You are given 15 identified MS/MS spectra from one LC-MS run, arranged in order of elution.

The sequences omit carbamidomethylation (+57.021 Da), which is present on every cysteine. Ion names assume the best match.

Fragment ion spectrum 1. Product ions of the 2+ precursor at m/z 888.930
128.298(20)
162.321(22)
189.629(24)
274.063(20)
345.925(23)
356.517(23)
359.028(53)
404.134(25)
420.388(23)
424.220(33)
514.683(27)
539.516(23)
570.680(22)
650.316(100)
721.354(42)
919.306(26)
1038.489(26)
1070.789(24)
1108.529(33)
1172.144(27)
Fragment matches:
m/z 424.220: y3
m/z 650.316: y5
m/z 721.354: y6
m/z 1108.529: y10
m/z 1038.489: b10-18
Candidate: LGQQNQAQSTAPEYNK (90%)
Calculated monoisotopic mass: 1775.8438 Da
Taxon: Dicentrarchus labrax

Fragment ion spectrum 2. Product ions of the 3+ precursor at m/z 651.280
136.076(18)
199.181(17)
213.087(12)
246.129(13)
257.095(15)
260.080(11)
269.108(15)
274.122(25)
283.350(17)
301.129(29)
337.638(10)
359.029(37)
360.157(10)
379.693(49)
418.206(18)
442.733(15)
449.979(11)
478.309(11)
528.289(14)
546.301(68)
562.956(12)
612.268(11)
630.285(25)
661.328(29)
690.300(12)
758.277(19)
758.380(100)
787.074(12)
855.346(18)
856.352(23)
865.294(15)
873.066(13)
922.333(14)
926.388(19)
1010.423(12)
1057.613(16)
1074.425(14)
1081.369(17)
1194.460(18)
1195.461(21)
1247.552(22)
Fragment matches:
m/z 546.301: y4
m/z 661.328: y5
m/z 758.380: y6
m/z 379.693: y6^2
m/z 1247.552: y11
m/z 274.122: b2
m/z 1194.460: b10
m/z 528.289: y4-18
m/z 246.129: a2
m/z 213.087: internal DP
m/z 269.108: internal HM
m/z 301.129: internal YH
m/z 136.076: imm Y
m/z 1195.461: b10 iso1
Candidate: ICYHMGSETDPDQRDK (90%)
Calculated monoisotopic mass: 1950.8200 Da
Taxon: Dicentrarchus labrax

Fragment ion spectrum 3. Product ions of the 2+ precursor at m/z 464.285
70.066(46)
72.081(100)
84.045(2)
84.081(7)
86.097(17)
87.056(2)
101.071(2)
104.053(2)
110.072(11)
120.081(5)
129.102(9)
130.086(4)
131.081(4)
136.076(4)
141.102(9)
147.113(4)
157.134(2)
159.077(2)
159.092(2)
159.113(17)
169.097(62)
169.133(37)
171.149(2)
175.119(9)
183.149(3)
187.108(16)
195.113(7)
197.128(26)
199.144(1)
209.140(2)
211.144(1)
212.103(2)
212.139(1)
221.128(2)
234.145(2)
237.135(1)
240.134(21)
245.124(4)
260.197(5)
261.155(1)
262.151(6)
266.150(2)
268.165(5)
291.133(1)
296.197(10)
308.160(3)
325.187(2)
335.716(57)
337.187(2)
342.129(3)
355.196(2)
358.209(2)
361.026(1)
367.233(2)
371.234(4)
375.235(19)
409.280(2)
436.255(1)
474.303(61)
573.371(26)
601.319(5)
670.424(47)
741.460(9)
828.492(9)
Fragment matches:
m/z 175.119: y1
m/z 262.151: y2
m/z 375.235: y3
m/z 474.303: y4
m/z 573.371: y5
m/z 670.424: y6
m/z 335.716: y6^2
m/z 741.460: y7
m/z 371.234: y7^2
m/z 828.492: y8
m/z 187.108: b2
m/z 355.196: b4
m/z 245.124: y2-17
m/z 358.209: y3-17
m/z 169.097: b2-18
m/z 240.134: b3-18
m/z 337.187: b4-18
m/z 436.255: b5-18
m/z 159.113: a2
m/z 131.081: internal SA-28
m/z 159.077: internal SA
m/z 169.133: internal PV-28
m/z 171.149: internal VV-28
m/z 197.128: internal PV
m/z 199.144: internal VV
m/z 268.165: internal APV
m/z 296.197: internal PVV
m/z 367.233: internal APVV
m/z 409.280: internal PVVI
m/z 70.066: imm P
m/z 72.081: imm V
m/z 86.097: imm L/I
Candidate: VSAPVVISR (99%)
Calculated monoisotopic mass: 926.5549 Da

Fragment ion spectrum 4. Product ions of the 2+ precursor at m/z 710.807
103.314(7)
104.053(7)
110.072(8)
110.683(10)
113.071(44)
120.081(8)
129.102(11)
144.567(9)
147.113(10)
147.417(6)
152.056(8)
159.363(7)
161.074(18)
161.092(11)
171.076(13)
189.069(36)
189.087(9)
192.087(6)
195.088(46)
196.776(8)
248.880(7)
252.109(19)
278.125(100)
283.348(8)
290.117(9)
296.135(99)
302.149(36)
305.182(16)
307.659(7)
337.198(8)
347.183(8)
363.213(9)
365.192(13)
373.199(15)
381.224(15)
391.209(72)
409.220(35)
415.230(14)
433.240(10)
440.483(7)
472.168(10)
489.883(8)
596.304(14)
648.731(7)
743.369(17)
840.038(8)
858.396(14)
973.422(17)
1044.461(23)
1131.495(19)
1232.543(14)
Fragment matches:
m/z 147.113: y1
m/z 305.182: y3
m/z 433.240: y4
m/z 596.304: y5
m/z 743.369: y6
m/z 858.396: y7
m/z 973.422: y8
m/z 1044.461: y9
m/z 1131.495: y10
m/z 1232.543: y11
m/z 189.069: b2
m/z 290.117: b3
m/z 129.102: y1-18
m/z 415.230: y4-18
m/z 161.074: a2
m/z 104.053: imm M
m/z 120.081: imm F
Candidate: GMTSADDFYQGTK (99%)
Calculated monoisotopic mass: 1419.5976 Da
Taxon: Dicentrarchus labrax

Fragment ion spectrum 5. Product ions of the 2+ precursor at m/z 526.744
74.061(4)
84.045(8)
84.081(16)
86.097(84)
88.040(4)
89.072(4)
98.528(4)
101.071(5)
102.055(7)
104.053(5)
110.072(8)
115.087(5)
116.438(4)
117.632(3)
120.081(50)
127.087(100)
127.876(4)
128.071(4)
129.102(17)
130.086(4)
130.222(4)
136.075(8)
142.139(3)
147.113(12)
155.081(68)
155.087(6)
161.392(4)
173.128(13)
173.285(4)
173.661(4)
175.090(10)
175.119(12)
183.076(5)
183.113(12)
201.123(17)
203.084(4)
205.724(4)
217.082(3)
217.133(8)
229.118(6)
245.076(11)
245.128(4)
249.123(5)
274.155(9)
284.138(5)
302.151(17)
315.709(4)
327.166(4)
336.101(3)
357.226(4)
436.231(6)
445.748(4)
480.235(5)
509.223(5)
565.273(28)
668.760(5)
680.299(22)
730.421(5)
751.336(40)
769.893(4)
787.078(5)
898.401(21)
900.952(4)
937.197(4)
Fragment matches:
m/z 175.119: y1
m/z 436.231: y3
m/z 565.273: y4
m/z 680.299: y5
m/z 751.336: y6
m/z 898.401: y7
m/z 155.081: b2
m/z 302.151: b3
m/z 284.138: b3-18
m/z 127.087: a2
m/z 274.155: a3
m/z 217.082: internal DE-28
m/z 217.133: internal PF-28
m/z 245.076: internal DE
m/z 245.128: internal PF
m/z 84.045: imm E-18
m/z 88.040: imm D
m/z 102.055: imm E
m/z 120.081: imm F
Candidate: GPFADENFR (99%)
Calculated monoisotopic mass: 1051.4723 Da
Taxon: Dicentrarchus labrax

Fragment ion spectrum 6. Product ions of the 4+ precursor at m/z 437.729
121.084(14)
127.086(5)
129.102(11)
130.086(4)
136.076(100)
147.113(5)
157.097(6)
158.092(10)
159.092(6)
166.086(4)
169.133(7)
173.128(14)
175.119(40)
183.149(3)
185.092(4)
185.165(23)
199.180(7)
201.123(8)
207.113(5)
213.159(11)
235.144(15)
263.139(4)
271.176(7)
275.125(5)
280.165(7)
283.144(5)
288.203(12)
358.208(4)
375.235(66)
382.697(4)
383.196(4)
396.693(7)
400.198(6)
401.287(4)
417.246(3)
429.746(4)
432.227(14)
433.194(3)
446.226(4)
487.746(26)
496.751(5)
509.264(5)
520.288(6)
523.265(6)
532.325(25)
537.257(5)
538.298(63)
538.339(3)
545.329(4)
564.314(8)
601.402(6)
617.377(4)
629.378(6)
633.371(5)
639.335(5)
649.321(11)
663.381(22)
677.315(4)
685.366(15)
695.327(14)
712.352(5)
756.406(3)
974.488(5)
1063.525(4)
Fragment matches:
m/z 175.119: y1
m/z 288.203: y2
m/z 375.235: y3
m/z 538.298: y4
m/z 685.366: y5
m/z 756.406: y6
m/z 263.139: b2
m/z 400.198: b3
m/z 537.257: b4
m/z 695.327: b6
m/z 396.693: b7^2
m/z 446.226: b8^2
m/z 496.751: b9^2
m/z 1063.525: b10
m/z 158.092: y1-17
m/z 271.176: y2-17
m/z 358.208: y3-17
m/z 520.288: y4-18
m/z 677.315: b6-18
m/z 974.488: b9-18
m/z 487.746: b9-18^2
m/z 523.265: b10-18^2
m/z 235.144: a2
m/z 509.264: a4
m/z 173.128: internal VT-28
m/z 201.123: internal VT
m/z 275.125: internal HH
m/z 433.194: internal HHTG
m/z 136.076: imm Y
Candidate: VYHHTGPVTAFYSLR (99%)
Calculated monoisotopic mass: 1746.8842 Da

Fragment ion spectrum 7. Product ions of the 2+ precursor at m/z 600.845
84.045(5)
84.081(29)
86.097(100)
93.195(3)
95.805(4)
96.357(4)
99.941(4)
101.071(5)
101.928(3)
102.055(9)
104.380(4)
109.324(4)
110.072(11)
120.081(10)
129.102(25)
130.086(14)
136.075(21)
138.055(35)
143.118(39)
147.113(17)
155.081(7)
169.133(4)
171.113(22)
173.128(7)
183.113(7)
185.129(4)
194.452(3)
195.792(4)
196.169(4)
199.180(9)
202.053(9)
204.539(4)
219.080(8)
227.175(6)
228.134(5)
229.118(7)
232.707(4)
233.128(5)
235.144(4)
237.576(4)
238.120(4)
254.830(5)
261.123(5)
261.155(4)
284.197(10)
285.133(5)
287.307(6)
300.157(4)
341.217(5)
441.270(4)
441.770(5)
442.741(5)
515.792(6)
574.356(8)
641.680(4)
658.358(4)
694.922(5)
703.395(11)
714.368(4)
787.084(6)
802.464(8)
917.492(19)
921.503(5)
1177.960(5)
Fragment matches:
m/z 147.113: y1
m/z 574.356: y5
m/z 703.395: y6
m/z 802.464: y7
m/z 917.492: y8
m/z 515.792: y9^2
m/z 171.113: b2
m/z 284.197: b3
m/z 442.741: b8^2
m/z 129.102: y1-18
m/z 130.086: y1-17
m/z 143.118: a2
m/z 199.180: internal II-28
m/z 227.175: internal II
m/z 229.118: internal ID
m/z 300.157: internal EVA
m/z 441.270: internal IIDV
m/z 84.045: imm E-18
m/z 84.081: imm K-17
m/z 86.097: imm L/I
m/z 102.055: imm E
Candidate: GIIDVEKEVAK (99%)
Calculated monoisotopic mass: 1199.6762 Da

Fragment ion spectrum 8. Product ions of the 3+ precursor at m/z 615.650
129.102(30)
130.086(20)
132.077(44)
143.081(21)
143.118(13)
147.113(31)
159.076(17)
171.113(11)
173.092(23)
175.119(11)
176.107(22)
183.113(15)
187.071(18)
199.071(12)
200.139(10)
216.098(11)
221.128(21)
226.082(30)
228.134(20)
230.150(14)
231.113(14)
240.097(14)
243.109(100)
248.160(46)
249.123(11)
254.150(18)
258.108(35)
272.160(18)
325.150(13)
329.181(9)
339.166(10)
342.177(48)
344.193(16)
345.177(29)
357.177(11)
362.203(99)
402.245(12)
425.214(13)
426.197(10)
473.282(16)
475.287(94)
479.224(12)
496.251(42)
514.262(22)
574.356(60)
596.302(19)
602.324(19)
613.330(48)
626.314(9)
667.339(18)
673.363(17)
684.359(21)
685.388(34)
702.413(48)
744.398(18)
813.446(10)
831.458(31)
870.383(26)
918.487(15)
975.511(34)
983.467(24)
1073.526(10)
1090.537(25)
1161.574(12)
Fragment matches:
m/z 147.113: y1
m/z 248.160: y2
m/z 362.203: y3
m/z 475.287: y4
m/z 574.356: y5
m/z 702.413: y6
m/z 831.458: y7
m/z 918.487: y8
m/z 975.511: y9
m/z 1090.537: y10
m/z 1161.574: y11
m/z 243.109: b2
m/z 342.177: b3
m/z 514.262: b5
m/z 613.330: b6
m/z 129.102: y1-18
m/z 130.086: y1-17
m/z 230.150: y2-18
m/z 344.193: y3-18
m/z 345.177: y3-17
m/z 173.092: y3-17^2
m/z 685.388: y6-17
m/z 813.446: y7-18
m/z 226.082: b2-17
m/z 325.150: b3-17
m/z 425.214: b4-18
m/z 426.197: b4-17
m/z 496.251: b5-18
m/z 596.302: b6-17
m/z 667.339: b7-17
m/z 143.081: internal AA
m/z 143.118: internal AV-28
m/z 159.076: internal AD-28
m/z 171.113: internal AV
m/z 187.071: internal AD
m/z 200.139: internal QV-28
m/z 216.098: internal NT
m/z 228.134: internal QV
m/z 240.097: internal EQ-18
m/z 254.150: internal VTA-18
m/z 258.108: internal EQ
m/z 272.160: internal VTA
m/z 329.181: internal QVT
m/z 339.166: internal EQV-18
m/z 357.177: internal EQV
Candidate: NQVTAVAADGSEQVINTK (99%)
Calculated monoisotopic mass: 1843.9276 Da
Taxon: Dicentrarchus labrax

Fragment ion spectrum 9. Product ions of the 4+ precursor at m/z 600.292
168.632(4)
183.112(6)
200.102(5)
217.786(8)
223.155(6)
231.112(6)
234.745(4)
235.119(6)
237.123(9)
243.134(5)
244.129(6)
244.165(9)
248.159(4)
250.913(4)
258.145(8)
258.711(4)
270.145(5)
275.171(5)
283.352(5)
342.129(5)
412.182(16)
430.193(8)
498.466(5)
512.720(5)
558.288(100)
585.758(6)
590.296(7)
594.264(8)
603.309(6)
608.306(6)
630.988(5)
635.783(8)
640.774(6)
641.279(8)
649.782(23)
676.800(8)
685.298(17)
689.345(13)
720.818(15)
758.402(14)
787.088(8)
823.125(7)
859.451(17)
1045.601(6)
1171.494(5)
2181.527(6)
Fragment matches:
m/z 275.171: y2
m/z 558.288: y5
m/z 758.402: y7
m/z 859.451: y8
m/z 649.782: b11^2
m/z 685.298: b12^2
m/z 720.818: b13^2
m/z 258.145: y2-17
m/z 640.774: b11-18^2
m/z 200.102: internal AQ
m/z 412.182: internal PGEQ
m/z 641.279: b11-18^2 iso1
Candidate: EFAQHHSADFQAAVTSLPGEQK (90%)
Calculated monoisotopic mass: 2397.1349 Da

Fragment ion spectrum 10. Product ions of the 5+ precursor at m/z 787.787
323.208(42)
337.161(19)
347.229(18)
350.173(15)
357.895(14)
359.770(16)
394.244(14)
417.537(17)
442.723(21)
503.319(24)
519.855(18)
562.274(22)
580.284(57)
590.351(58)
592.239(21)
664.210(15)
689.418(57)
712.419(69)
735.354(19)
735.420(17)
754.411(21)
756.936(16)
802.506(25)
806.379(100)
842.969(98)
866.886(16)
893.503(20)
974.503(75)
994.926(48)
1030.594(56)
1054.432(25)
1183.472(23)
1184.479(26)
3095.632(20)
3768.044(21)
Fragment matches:
m/z 347.229: y3
m/z 503.319: y5
m/z 590.351: y6
m/z 689.418: y7
m/z 802.506: y8
m/z 1030.594: y10
m/z 712.419: y14^2
m/z 842.969: y17^2
m/z 337.161: b3
m/z 580.284: b6
m/z 806.379: b8
m/z 994.926: b18^2
m/z 562.274: b6-18
m/z 323.208: internal PPK
m/z 350.173: internal YVS
m/z 394.244: internal PPKA
Candidate: HQAAATPEPPQKDDDEEEYVSSSPPKAPMIVSGVVTK (90%)
Calculated monoisotopic mass: 3933.8942 Da
Taxon: Dicentrarchus labrax

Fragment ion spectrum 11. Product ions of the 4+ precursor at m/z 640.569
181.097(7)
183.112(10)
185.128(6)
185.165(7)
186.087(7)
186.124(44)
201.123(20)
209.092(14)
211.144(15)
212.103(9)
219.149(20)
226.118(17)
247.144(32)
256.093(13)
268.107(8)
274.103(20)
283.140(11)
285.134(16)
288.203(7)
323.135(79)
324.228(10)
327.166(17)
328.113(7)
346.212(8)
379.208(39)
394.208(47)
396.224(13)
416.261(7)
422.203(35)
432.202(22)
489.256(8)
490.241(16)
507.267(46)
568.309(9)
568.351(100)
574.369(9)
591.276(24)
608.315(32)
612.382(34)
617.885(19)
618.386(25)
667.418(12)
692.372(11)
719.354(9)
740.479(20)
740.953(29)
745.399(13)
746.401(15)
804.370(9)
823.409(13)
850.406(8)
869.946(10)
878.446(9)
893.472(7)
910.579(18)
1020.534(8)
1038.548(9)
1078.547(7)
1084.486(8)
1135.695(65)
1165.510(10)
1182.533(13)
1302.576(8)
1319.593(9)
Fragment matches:
m/z 379.208: y3
m/z 507.267: y4
m/z 608.315: y5
m/z 1182.533: y11
m/z 1319.593: y12
m/z 878.446: y16^2
m/z 274.103: b3
m/z 804.370: b7
m/z 489.256: y4-18
m/z 490.241: y4-17
m/z 719.354: y6-17
m/z 1165.510: y11-17
m/z 1302.576: y12-17
m/z 869.946: y16-17^2
m/z 256.093: b3-18
m/z 324.228: internal PLL
m/z 432.202: internal FFH
m/z 574.369: internal PLLIH
Candidate: GDTVFFHPLLIHGSGMNQTQGFR (90%)
Calculated monoisotopic mass: 2558.2489 Da
Taxon: Dicentrarchus labrax

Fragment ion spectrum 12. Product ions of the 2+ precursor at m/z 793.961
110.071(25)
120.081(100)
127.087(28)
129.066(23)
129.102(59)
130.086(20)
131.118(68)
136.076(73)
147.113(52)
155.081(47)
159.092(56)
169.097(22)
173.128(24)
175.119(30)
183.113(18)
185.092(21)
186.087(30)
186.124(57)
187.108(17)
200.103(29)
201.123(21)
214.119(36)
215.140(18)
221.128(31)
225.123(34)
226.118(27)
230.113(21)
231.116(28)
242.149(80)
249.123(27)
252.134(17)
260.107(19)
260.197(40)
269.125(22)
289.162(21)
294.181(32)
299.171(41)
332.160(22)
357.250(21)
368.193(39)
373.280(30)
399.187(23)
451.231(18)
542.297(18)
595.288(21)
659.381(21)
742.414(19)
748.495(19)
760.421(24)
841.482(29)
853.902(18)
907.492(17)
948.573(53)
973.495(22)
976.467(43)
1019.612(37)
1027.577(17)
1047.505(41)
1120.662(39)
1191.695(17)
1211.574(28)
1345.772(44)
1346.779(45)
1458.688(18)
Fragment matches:
m/z 147.113: y1
m/z 260.197: y2
m/z 373.280: y3
m/z 748.495: y6
m/z 948.573: y8
m/z 1019.612: y9
m/z 1120.662: y10
m/z 1191.695: y11
m/z 1345.772: y13
m/z 242.149: b2
m/z 299.171: b3
m/z 129.102: y1-18
m/z 130.086: y1-17
m/z 225.123: b2-17
m/z 226.118: internal GPA
m/z 136.076: imm Y
m/z 1346.779: y13 iso1
Candidate: LQGPATAAEVYLILK (99%)
Calculated monoisotopic mass: 1585.9079 Da
Taxon: Dicentrarchus labrax

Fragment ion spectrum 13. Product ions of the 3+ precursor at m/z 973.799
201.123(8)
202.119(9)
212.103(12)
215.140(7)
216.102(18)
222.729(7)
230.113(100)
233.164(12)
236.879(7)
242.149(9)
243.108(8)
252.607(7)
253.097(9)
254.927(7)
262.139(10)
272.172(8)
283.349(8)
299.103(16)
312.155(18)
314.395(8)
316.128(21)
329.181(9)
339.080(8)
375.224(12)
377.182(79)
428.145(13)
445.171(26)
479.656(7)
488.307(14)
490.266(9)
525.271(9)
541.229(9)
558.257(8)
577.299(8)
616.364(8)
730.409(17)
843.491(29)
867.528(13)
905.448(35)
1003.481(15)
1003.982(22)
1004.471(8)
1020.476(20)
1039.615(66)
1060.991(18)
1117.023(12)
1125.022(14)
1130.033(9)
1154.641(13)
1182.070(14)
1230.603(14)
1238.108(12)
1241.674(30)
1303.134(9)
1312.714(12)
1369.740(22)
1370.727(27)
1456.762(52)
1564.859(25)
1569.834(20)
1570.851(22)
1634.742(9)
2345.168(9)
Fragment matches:
m/z 905.448: y7
m/z 1020.476: y8
m/z 1003.481: y17^2
m/z 1060.991: y18^2
m/z 1125.022: y19^2
m/z 1238.108: y21^2
m/z 316.128: b2
m/z 445.171: b3
m/z 558.257: b4
m/z 1003.982: y17^2 iso1
Candidate: WEELLQDGTQVSRDELDWSTNELR (90%)
Calculated monoisotopic mass: 2918.3682 Da
Taxon: Dicentrarchus labrax

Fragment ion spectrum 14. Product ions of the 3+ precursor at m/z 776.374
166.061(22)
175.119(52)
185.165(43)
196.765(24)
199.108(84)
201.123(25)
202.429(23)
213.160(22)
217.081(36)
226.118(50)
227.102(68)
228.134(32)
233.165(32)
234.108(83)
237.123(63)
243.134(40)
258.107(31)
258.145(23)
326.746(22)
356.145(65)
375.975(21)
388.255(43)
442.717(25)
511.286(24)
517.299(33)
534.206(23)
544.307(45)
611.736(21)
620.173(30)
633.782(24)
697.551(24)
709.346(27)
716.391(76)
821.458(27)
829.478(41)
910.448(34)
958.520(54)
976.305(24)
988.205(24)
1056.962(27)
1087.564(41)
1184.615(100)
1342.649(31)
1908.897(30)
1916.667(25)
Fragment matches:
m/z 388.255: y3
m/z 517.299: y4
m/z 716.391: y6
m/z 829.478: y7
m/z 958.520: y8
m/z 1087.564: y9
m/z 1184.615: y10
m/z 258.145: y2-17
m/z 237.123: a2
m/z 356.145: internal PEE
Candidate: TYNINAMSFTPEELAQELQK (90%)
Calculated monoisotopic mass: 2326.1151 Da
Taxon: Dicentrarchus labrax

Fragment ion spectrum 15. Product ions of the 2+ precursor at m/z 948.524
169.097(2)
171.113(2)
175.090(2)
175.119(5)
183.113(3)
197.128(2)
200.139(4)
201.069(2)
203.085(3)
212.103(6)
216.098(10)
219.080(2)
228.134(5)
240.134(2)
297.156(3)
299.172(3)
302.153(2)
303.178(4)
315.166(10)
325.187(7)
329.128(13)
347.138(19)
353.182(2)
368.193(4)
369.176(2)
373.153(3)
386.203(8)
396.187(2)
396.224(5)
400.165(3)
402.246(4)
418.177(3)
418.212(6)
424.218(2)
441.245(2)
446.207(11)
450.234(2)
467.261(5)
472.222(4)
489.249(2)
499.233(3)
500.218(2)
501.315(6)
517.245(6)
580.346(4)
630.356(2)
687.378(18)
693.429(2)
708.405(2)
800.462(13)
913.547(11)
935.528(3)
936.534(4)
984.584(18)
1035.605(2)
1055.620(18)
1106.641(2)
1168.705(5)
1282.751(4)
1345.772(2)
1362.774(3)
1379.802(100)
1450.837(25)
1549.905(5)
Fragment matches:
m/z 175.119: y1
m/z 303.178: y3
m/z 402.246: y4
m/z 501.315: y5
m/z 630.356: y6
m/z 687.378: y7
m/z 800.462: y8
m/z 913.547: y9
m/z 984.584: y10
m/z 1055.620: y11
m/z 1168.705: y12
m/z 1282.751: y13
m/z 1379.802: y14
m/z 1450.837: y15
m/z 1549.905: y16
m/z 219.080: b2
m/z 347.138: b3
m/z 446.207: b4
m/z 517.245: b5
m/z 1362.774: y14-17
m/z 201.069: b2-18
m/z 329.128: b3-18
m/z 499.233: b5-18
m/z 500.218: b5-17
m/z 418.212: a4
m/z 489.249: a5
m/z 169.097: internal AP
m/z 171.113: internal VA
m/z 200.139: internal QV-28
m/z 212.103: internal PN
m/z 216.098: internal SQ
m/z 228.134: internal QV
m/z 297.156: internal SQV-18
m/z 299.172: internal QVA
m/z 315.166: internal SQV
m/z 325.187: internal PNL
m/z 386.203: internal SQVA
m/z 396.224: internal QVAP
m/z 467.261: internal PNLAA
m/z 580.346: internal PNLAAL
Candidate: MSQVAPNLAALIGEVVGAR (99%)
Calculated monoisotopic mass: 1895.0299 Da

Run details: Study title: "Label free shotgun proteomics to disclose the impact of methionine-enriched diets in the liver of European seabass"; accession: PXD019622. In terms of species, the sample is from Dicentrarchus labrax. Proteins were cut into peptides with trypsin. MS/MS acquired on Q Exactive.